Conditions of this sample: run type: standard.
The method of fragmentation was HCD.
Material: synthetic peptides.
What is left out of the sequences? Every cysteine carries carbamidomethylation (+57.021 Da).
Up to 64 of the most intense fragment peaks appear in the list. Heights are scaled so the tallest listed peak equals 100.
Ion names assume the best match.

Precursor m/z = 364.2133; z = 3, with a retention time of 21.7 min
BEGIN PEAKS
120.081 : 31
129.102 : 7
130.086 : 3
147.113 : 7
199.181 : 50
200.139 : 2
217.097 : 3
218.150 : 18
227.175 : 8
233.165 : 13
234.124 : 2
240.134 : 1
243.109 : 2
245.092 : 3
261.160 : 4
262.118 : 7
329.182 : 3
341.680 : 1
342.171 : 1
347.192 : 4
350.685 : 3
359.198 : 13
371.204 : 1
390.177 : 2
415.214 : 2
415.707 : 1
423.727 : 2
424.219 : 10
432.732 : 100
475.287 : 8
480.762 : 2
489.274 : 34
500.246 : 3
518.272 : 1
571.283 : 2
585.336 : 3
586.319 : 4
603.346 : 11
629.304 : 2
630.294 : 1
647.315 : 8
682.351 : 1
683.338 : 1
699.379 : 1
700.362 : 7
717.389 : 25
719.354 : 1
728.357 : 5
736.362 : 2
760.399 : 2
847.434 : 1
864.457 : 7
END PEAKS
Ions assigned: y_1 +K 147.113 | y_2 +A 218.150 | y_3 +E 347.192 | y_4 +K 475.287 | y_5 +Q 603.346 | y_6 +N 717.389 | y_6^2+ 359.198 | y_7 +F 864.457 | y_7^2+ 432.732 | y_8^2+ +I 489.274 | b_2 +LI 227.175 | y_1-H2O 129.102 | y_1-NH3 130.086 | y_2-H2O 200.139 | y_3-H2O 329.182 | y_5-H2O 585.336 | y_5-NH3 586.319 | y_6-H2O 699.379 | y_6-NH3 700.362 | y_6-NH3^2+ 350.685 | y_7-NH3 847.434 | y_7-H2O^2+ 423.727 | y_7-NH3^2+ 424.219 | y_8-NH3^2+ 480.762 | a_2 199.181 | int. IF-CO 233.165 | int. FN-CO 234.124 | int. NQ 243.109 | int. IF 261.160 | int. FN 262.118 | int. NQK 371.204 | int. FNQ 390.177 | int. NQKE 500.246 | int. FNQK 518.272 | Imm-F 120.081
Assignment: LIFNQKEAK
Confidence: very high, 99%
Modifications: none | Precursor error: -0.2 ppm | Intensity explained: 91% | Bond coverage: 8 of 8